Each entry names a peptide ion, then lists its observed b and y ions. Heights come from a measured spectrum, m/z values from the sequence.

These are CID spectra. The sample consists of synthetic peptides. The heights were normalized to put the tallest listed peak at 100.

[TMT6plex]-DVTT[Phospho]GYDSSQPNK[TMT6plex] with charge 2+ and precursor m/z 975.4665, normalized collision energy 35
345.197;17 [b1]
376.276;12 [y1]
444.266;12 [b2]
445.251;1 [y6++]
490.319;5 [y2]
545.313;29 [b3]
584.296;11 [y8++]
587.371;72 [y3]
612.807;3 [y9++]
715.430;10 [y4]
726.327;1 [b4]
753.837;1 [y11++]
783.349;4 [b5]
802.462;13 [y5]
803.372;4 [y12++]
889.494;99 [y6]
946.412;22 [b6]
1004.521;22 [y7]
1061.439;40 [b7]
1148.471;3 [b8]
1167.584;8 [y8]
1224.606;100 [y9]
1363.562;13 [b10]
1405.620;4 [y10]
1506.667;4 [y11]
1574.657;2 [b12]
1605.736;5 [y12]

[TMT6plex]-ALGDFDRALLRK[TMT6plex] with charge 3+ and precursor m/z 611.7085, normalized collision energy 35
301.207;6 [b1]
376.276;56 [y1]
414.291;4 [b2]
415.295;4 [y5++]
471.313;3 [b3]
493.345;94 [y6++]
502.772;1 [b7++]
586.340;100 [b4]
594.832;14 [b9++]
624.393;33 [y8++]
651.374;1 [b10++]
710.417;3 [y10++]
729.425;26 [b11++]
733.408;1 [b5]
758.545;7 [y4]
766.959;6 [y11++]
829.582;36 [y5]
848.435;32 [b6]

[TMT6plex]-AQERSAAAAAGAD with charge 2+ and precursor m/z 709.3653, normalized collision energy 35
262.103;1 [y3]
301.207;3 [b1]
333.140;2 [y4]
429.266;4 [b2]
436.743;3 [b6++]
472.262;9 [b7++]
507.780;24 [b8++]
543.299;43 [b9++]
558.308;9 [b3]
559.265;2 [y12++]
578.817;52 [b10++]
607.328;100 [b11++]
642.847;96 [b12++]
801.442;1 [b5]
860.422;9 [y10]
872.479;4 [b6]
943.516;5 [b7]
989.465;2 [y11]
1014.553;7 [b8]
1085.590;7 [b9]
1117.523;4 [y12]
1156.627;4 [b10]
1213.649;2 [b11]

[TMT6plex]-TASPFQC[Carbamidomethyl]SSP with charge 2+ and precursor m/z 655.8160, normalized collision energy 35
402.255;7 [b2]
450.165;7 [y4]
489.287;33 [b3]
578.224;13 [y5]
733.408;20 [b5]
822.345;20 [y7]
861.467;40 [b6]
1021.497;13 [b7]
1108.529;20 [b8]
1195.562;100 [b9]

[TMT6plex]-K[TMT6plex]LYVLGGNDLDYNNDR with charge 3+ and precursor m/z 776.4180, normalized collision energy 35
259.620;1 [y4++]
294.218;6 [b1++]
350.760;11 [b2++]
404.189;2 [y3]
432.291;48 [b3++]
455.207;1 [y7++]
481.826;52 [b4++]
518.232;6 [y4]
538.368;27 [b5++]
566.878;18 [b6++]
569.742;3 [y9++]
587.428;4 [b1]
595.389;8 [b7++]
652.411;12 [b8++]
681.295;54 [y5]
683.305;8 [y12++]
700.512;10 [b2]
709.924;49 [b9++]
732.839;23 [y13++]
766.466;10 [b10++]
796.322;17 [y6]
814.371;9 [y14++]
823.980;100 [b11++]
863.576;14 [b3]
905.511;7 [b12++]
909.406;25 [y7]
962.644;13 [b4]
1019.554;2 [b14++]
1024.433;5 [y8]
1075.728;7 [b5]
1077.068;27 [b15++]
1132.749;2 [b6]
1138.476;3 [y9]
1189.771;2 [b7]
1195.497;9 [y10]
1252.519;23 [y11]
1303.814;2 [b8]
1365.603;15 [y12]
1418.841;1 [b9]
1464.671;4 [y13]
1627.735;1 [y14]

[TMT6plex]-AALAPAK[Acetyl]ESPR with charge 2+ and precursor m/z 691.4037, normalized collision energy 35
272.172;4 [y2]
301.207;27 [b1]
359.204;19 [y3]
372.244;47 [b2]
413.725;1 [y7++]
449.243;1 [y8++]
485.328;73 [b3]
488.246;2 [y4]
512.305;1 [b8++]
556.366;92 [b4]
653.418;3 [b5]
658.352;3 [y5]
724.456;9 [b6]
729.389;4 [y6]
826.442;100 [y7]
894.561;10 [b7]
897.479;60 [y8]
1010.563;30 [y9]
1023.604;30 [b8]
1081.600;38 [y10]
1110.636;14 [b9]
1207.688;2 [b10]

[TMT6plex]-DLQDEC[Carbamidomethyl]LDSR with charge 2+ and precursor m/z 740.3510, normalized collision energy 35
262.151;54 [y2]
345.197;18 [b1]
377.178;2 [y3]
458.281;9 [b2]
490.262;2 [y4]
586.340;14 [b3]
650.293;21 [y5]
701.367;100 [b4]
779.335;61 [y6]
830.409;25 [b5]
894.362;9 [y7]
990.440;10 [b6]
1022.421;6 [y8]
1103.524;9 [b7]
1135.505;21 [y9]
1218.551;98 [b8]
1305.583;5 [b9]

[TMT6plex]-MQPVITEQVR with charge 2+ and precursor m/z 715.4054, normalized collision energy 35
361.211;29 [b1]
402.246;12 [y3]
489.269;55 [b2]
531.289;3 [y4]
586.322;2 [b3]
632.336;9 [y5]
685.390;20 [b4]
745.420;8 [y6]
798.474;26 [b5]
844.489;3 [y7]
899.522;10 [b6]
941.541;100 [y8]
1028.565;20 [b7]
1069.600;34 [y9]
1156.623;12 [b8]
1255.692;12 [b9]

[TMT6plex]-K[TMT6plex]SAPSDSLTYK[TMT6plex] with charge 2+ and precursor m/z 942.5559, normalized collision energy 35
376.276;14 [y1]
522.808;5 [b6++]
539.339;18 [y2]
566.324;2 [b7++]
587.428;27 [b1]
622.866;3 [b8++]
640.387;19 [y3]
673.390;5 [b9++]
674.460;15 [b2]
745.497;33 [b3]
753.471;4 [y4]
754.922;2 [b10++]
840.503;96 [y5]
842.550;4 [b4]
929.582;2 [b5]
955.530;3 [y6]
1042.562;2 [y7]
1044.609;100 [b6]
1131.641;5 [b7]
1139.615;39 [y8]
1210.652;12 [y9]
1244.725;11 [b8]
1297.684;28 [y10]
1345.773;7 [b9]
1508.836;8 [b10]

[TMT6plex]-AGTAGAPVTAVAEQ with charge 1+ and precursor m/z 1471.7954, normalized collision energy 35
459.276;5 [b3]
530.314;13 [b4]
587.335;29 [b5]
618.309;1 [y6]
658.372;71 [b6]
755.425;6 [b7]
814.430;9 [y8]
854.493;33 [b8]
885.468;1 [y9]
942.489;1 [y10]
955.541;36 [b9]
1013.526;1 [y11]
1026.578;51 [b10]
1125.646;83 [b11]
1171.595;2 [y13]
1196.684;47 [b12]
1325.726;100 [b13]

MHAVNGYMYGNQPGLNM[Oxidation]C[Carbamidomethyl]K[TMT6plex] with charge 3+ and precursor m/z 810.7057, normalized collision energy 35
376.276;9 [y1]
399.196;2 [y4++]
455.738;2 [y5++]
484.249;2 [y6++]
532.775;96 [y7++]
534.226;11 [b9++]
536.306;15 [y2]
553.255;2 [b5]
562.736;3 [b10++]
596.804;7 [y8++]
610.277;4 [b6]
619.758;22 [b11++]
653.826;3 [y9++]
682.337;6 [y10++]
683.342;100 [y3]
732.313;10 [b13++]
760.824;33 [b14++]
763.868;8 [y11++]
773.340;7 [b7]
797.385;27 [y4]
817.366;2 [b15++]
829.389;2 [y12++]
874.388;16 [b16++]
904.380;1 [b8]
910.469;11 [y5]
939.431;4 [y14++]
947.905;11 [b17++]
967.490;9 [y6]
996.452;2 [y15++]
1027.921;6 [b18++]
1045.987;1 [y16++]
1064.543;95 [y7]
1067.444;5 [b9]
1081.505;3 [y17++]
1124.465;3 [b10]
1192.602;3 [y8]
1238.508;9 [b11]
1363.666;2 [y10]
1366.567;30 [b12]
1463.620;1 [b13]